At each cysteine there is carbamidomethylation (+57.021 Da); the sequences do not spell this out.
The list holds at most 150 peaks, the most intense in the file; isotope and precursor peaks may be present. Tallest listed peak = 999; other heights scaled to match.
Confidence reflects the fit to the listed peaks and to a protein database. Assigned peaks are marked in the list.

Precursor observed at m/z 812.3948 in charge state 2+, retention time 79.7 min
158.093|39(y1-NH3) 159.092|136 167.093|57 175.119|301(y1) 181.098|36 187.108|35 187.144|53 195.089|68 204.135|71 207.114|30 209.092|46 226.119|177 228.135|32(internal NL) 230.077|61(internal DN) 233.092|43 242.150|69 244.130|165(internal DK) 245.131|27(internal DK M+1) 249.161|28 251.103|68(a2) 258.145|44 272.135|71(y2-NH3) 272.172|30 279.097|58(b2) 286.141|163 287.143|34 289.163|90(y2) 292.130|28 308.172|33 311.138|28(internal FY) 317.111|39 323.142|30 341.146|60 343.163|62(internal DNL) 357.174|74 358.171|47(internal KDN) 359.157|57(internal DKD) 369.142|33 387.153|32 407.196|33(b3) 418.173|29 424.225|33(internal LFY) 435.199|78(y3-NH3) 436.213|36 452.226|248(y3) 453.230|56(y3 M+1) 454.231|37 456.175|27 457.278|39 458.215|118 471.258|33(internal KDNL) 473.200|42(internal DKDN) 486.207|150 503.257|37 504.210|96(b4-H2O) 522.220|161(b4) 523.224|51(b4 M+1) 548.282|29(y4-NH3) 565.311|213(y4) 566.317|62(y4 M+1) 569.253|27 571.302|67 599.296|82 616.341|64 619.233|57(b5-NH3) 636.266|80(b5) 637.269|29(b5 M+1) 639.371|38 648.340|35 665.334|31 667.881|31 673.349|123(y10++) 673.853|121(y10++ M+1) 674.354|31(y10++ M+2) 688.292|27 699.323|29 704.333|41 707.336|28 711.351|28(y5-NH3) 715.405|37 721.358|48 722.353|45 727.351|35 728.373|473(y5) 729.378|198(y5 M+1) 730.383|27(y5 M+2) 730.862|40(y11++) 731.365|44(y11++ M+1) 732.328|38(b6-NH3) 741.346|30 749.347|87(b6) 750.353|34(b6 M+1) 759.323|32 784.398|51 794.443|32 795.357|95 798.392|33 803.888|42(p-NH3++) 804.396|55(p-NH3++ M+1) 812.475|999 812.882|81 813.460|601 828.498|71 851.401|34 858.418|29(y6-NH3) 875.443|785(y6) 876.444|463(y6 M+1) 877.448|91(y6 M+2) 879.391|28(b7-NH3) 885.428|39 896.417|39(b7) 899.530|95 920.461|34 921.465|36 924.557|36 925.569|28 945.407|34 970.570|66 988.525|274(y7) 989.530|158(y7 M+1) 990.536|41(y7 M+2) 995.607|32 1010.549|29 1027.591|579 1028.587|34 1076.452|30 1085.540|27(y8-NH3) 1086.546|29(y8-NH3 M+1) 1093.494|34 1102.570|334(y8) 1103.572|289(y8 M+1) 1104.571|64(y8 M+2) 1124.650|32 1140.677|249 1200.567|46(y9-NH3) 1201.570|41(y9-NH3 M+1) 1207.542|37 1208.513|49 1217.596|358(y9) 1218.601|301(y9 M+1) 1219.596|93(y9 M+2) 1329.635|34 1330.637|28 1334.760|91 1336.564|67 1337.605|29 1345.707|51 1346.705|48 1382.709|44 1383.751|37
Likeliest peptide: YDKDNLFYIYNR [near certain]
PTMs: none
Molecular formula: C76H106N18O22
Bonds covered: 11 of 11
Observed mass: 1622.775 Da

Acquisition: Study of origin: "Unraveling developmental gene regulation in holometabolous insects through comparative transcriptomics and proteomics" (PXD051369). The sample comes from Bombyx mori. Sample conditions: material: whole animal; time: egg, freshly laid (white); stage: egg. Digestion enzyme: trypsin. Run on Orbitrap Exploris 480, fragmented with HCD.